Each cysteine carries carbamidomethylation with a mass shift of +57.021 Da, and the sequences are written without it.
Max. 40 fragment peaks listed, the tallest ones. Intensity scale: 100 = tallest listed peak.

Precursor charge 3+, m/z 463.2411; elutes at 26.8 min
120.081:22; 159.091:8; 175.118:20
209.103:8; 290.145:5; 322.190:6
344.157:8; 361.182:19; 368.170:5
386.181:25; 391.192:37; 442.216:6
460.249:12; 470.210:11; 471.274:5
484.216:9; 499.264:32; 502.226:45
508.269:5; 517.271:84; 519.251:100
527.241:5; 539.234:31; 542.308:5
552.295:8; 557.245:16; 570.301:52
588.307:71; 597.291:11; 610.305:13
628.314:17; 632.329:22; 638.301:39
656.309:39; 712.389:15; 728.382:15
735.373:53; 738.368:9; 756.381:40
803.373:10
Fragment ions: y1 175.118; y2 290.145; y3 391.192; y4 519.251; y5 632.329; b3 386.181; b4 499.264; b5 570.301; b6 756.381; y4-NH3 502.226; b3-H2O 368.170; b5-H2O 552.295; b6-H2O 738.368; a5 542.308; a6 728.382; immonium F 120.081; immonium W 159.091
Leading candidate: FTHLAWIQTDR (very strong)
Mods: none; Formula: C64H94N18O17; Calculated monoisotopic mass: 1386.7044 Da; Error: -2.1 ppm; Cleavages seen: 8 of 10

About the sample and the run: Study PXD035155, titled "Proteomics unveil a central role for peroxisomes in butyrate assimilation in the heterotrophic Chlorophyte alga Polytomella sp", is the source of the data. Sample source (organism): Polytomella sp. SAG 198.80. Conditions of this sample: strain: SAG 198.80; material: cells; medium: HBP medium with butyrate (1 gC/L); time: exponential growth phase. Proteins were subjected to digestion with trypsin. The peptides were measured on Q Exactive HF.